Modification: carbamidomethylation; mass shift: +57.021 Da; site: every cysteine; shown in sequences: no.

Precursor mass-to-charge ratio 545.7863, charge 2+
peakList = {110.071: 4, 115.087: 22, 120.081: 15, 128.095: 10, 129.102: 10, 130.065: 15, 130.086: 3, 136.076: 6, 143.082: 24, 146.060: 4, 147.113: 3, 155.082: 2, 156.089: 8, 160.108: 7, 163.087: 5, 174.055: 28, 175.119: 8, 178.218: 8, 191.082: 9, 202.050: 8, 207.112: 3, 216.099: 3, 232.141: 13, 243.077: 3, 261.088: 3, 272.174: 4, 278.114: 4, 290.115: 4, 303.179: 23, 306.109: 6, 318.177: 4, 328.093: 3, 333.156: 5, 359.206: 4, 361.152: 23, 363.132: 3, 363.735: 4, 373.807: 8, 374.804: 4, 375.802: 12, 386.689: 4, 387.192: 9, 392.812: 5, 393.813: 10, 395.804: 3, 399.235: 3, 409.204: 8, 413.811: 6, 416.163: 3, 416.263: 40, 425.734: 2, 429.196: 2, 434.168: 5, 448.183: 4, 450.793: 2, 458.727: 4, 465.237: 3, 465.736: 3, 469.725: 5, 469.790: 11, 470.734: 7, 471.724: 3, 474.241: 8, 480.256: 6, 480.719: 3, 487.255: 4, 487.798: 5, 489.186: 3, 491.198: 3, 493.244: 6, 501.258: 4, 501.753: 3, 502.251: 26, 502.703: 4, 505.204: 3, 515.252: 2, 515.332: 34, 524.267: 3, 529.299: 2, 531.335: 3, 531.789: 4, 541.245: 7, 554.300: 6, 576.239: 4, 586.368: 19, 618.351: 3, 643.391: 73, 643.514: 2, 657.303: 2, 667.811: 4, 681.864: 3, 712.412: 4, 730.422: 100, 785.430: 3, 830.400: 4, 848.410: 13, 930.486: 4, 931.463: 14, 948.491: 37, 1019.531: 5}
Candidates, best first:
  AAW(diox)SGAVLAGR | probable
Mods: dioxidation on W3; Elemental formula: C47H75N15O15; Calculated mass: 1089.5567 Da; Backbone bonds with an ion: 10 of 10; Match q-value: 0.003; Order taken from the database: none
Identified fragments: 115.087: a(2) | 143.082: b(2) | 175.119: y(1) | 216.099: int SGA | 232.141: y(2) | 278.114: int W(diox)S-28 | 290.115: int AW(diox) | 303.179: y(3) | 306.109: int W(diox)S | 333.156: a(3) | 361.152: b(3) | 363.132: int W(diox)SG | 399.235: y(4)-17 | 416.263: y(4) | 434.168: int AW(diox)SG | 448.183: b(4) | 501.258: y(10)-18^2 | 501.753: y(10)-17^2 | 505.204: b(5) | 515.332: y(5) | 576.239: b(6) | 586.368: y(6) | 643.391: y(7) | 657.303: b(7)-18 | 712.412: y(8)-18 | 730.422: y(8) | 930.486: y(9)-18 | 931.463: y(9)-17 | 948.491: y(9) | 1019.531: y(10)

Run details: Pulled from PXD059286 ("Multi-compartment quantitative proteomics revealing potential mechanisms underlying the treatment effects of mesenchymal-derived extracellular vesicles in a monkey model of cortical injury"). Sampled organism(s): Macaca mulatta. Conditions of this sample: material: depleted plasma; health: cortical injury of primary motor cortex; time: 14 days after injury (before second infusion). Cleavage enzyme: trypsin. For these measurements the instrument was Orbitrap Fusion Lumos and fragmentation was done by HCD.